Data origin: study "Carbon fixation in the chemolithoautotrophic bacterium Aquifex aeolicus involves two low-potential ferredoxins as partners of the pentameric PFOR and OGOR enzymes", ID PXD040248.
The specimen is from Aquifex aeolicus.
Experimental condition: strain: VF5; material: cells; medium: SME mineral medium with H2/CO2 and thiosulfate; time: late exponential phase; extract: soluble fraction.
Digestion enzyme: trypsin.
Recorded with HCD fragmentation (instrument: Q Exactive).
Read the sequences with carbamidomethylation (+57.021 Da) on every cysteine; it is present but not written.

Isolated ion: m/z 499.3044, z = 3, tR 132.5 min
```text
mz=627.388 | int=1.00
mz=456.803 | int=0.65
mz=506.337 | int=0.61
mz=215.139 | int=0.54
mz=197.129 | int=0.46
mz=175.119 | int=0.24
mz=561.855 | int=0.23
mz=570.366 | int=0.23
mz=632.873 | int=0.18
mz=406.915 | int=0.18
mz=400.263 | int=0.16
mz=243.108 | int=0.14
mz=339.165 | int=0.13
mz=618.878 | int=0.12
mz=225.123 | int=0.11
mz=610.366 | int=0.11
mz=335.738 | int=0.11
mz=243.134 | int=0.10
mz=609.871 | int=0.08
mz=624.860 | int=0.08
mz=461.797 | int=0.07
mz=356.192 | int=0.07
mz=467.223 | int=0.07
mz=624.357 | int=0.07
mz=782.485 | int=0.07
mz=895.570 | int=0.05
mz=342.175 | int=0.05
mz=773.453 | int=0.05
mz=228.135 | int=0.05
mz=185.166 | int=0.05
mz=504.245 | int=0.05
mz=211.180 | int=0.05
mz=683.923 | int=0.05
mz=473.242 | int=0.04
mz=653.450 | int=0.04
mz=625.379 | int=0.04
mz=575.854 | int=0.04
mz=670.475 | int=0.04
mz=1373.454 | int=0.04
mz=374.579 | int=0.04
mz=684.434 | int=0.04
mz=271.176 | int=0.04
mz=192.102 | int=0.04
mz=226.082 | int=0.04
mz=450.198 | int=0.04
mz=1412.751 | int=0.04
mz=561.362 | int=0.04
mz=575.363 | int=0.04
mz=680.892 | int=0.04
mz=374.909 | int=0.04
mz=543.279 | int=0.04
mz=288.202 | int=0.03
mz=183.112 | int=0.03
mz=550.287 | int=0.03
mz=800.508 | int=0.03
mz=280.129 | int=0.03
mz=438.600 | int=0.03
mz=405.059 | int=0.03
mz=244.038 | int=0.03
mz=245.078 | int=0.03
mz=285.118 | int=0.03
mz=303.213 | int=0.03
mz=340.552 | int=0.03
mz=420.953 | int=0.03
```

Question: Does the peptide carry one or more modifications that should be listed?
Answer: Negative.

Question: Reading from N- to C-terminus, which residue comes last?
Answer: It is arginine (R).

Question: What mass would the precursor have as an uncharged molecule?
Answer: From (m/z − 1.00728) × 3 we get 1494.891 Da.

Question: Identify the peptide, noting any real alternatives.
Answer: EINQVIEILLRR, probability 0.98

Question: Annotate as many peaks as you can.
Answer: {"y1 +R": 175.119, "y5": 670.475, "y5++": 335.738, "y6++ +E": 400.263, "y7++ +I": 456.803, "y8++ +V": 506.337, "y9++ +Q": 570.366, "y10++ +N": 627.388, "y11++ +I": 683.923, "b2 +EI": 243.134, "y5-NH3": 653.450, "y6-NH3": 782.485, "y7-NH3": 895.570, "y9-H2O++": 561.362, "y9-NH3++": 561.855, "y10-NH3++": 618.878, "b2-H2O": 225.123, "b3-H2O": 339.165, "b4-H2O": 467.223, "a2": 215.139, "internal IN": 228.135, "internal NQ": 243.108, "internal NQV": 342.175, "internal INQ": 356.192}

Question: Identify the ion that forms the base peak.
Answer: The ion y10++ gives the peak at m/z 627.388; it corresponds to the last 10 residues (NQVIEILLRR), charge 2+.

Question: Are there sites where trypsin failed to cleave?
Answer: 1 left uncut: after R11.

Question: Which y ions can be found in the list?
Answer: y1, y5, y6, y7, y8, y9, y10 and y11.